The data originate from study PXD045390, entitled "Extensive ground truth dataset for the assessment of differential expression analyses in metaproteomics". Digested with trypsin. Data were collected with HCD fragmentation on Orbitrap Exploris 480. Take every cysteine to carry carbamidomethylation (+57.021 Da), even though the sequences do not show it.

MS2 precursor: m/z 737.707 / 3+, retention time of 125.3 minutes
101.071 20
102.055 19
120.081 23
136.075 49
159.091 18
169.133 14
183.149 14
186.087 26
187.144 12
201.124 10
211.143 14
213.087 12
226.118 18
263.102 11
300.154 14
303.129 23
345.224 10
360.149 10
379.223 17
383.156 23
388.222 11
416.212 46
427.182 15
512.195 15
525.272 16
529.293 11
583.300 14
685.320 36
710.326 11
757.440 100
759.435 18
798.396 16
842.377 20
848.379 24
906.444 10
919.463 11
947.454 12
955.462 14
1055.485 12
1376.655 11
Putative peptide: GQWALELPDVDTEPMAILGR
Match probability: 0.60
Competing matches: none of these (0.40)
Measured neutral mass: 2210.099 Da
Fragment ions: Q immonium 101.071; E immonium 102.055; W immonium 159.091; b2 186.087; y3 345.224; y7(2+) 379.223; internal PDVD 427.182; y7 757.440